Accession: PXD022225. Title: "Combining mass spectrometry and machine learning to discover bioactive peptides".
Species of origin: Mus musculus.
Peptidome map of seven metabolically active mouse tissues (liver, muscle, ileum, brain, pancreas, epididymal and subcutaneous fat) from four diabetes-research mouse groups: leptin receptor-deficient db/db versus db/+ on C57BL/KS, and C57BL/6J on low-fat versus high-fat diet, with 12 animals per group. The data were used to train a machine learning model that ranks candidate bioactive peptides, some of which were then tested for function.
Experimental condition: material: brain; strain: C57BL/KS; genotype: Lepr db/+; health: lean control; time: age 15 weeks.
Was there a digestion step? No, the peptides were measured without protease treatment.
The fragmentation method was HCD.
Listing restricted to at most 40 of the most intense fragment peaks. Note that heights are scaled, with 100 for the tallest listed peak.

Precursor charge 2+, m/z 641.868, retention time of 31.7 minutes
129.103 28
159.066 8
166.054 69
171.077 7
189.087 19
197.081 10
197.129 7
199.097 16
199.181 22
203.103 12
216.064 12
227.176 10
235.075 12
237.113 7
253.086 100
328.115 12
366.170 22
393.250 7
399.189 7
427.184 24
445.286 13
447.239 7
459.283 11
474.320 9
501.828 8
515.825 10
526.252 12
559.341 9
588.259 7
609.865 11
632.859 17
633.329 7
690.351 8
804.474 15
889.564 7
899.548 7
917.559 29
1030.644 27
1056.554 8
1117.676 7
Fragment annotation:
* 166.054 = y1 +M(+15.99)
* 253.086 = y2 +S
* 366.170 = y3 +L
* 633.329 = y6 +PGI
* 690.351 = y7 +G
* 1056.554 = y10 +KHT
* 227.176 = b2 +IL
* 804.474 = b8
* 917.559 = b9 +I
* 459.283 = b9^2
* 1030.644 = b10 +L
* 515.825 = b10^2
* 1117.676 = b11 +S
* 559.341 = b11^2
* 189.087 = y2-64
* 235.075 = y2-18
* 474.320 = b4-18
* 899.548 = b9-18
* 199.181 = a2
* 889.564 = a9
* 609.865 = precursor-64^2
* 632.859 = precursor-18^2
Candidate peptides: {"ILKHTGPGILSM(+15.99)": "80%", "ILKHTGPGLLSM(+15.99)": "15%"}
The I/L forms fit the peaks equally well.
Measured neutral mass: 1281.721 Da